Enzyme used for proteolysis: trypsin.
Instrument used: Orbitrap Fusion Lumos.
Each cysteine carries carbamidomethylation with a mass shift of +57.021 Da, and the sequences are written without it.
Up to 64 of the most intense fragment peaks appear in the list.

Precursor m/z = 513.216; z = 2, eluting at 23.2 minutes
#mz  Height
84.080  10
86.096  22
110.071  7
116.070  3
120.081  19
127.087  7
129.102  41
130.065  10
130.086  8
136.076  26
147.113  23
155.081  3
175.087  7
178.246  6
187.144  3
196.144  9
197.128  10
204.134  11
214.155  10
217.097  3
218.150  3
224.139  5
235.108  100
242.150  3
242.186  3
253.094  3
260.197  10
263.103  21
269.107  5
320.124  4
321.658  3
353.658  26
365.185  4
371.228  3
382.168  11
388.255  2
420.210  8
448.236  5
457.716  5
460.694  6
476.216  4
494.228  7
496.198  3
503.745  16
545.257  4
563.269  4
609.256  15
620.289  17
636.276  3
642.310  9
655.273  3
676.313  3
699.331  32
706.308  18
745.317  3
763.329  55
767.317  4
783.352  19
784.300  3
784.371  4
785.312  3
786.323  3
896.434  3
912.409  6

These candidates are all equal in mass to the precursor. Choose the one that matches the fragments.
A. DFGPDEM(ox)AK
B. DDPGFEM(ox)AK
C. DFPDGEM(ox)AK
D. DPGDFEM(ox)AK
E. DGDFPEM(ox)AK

Candidate A: DFGPDEM(ox)AK.

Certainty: near certain
Fragment ions:
- K-17 immonium, 84.080
- F immonium, 120.081
- int GP-28, 127.087
- y1-18, 129.102
- y1-17, 130.086
- y1, 147.113
- int GP, 155.081
- y2, 218.150
- a2, 235.108
- b2, 263.103
- b3, 320.124
- y6-64^2, 321.658
- y6^2, 353.658
- y3, 365.185
- y7^2, 382.168
- y4-18, 476.216
- y4, 494.228
- y5-64, 545.257
- y5, 609.256
- y6-64, 642.310
- y7-64, 699.331
- y6, 706.308
- y7-18, 745.317
- y7, 763.329